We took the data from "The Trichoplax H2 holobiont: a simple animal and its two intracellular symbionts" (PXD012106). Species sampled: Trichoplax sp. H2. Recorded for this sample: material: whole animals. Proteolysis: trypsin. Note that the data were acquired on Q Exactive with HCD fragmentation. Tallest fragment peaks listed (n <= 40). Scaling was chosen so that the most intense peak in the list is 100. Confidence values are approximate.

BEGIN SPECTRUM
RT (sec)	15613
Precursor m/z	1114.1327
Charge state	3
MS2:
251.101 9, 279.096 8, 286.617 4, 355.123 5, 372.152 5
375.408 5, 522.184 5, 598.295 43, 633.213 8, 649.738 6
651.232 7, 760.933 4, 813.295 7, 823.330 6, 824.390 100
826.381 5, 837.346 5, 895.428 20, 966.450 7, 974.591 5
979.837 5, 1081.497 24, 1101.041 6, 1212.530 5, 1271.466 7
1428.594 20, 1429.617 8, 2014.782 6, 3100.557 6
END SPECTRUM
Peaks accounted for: a2 251.101, b2 279.096, int. DQQ 372.152, b4 522.184, y4 598.295, b5-NH3 633.213, b6 813.295, y6 824.390, y7 895.428, y8 966.450, y9 1081.497, y10 1212.530, y12 1428.594
Call: DYDQQYENDVSAQENIDTMDAAPEPYYR
Posterior probability: 0.90
Mods: none
Chemical formula: C142H202N36O56S
Monoisotopic mass: 3339.3786 Da
Precursor error: -0.7 ppm
Protein match: CSD domain-containing protein (TRIADDRAFT_64023, B3RZU4)
Residues: 159-186
Precursor neutral mass: 3339.376 Da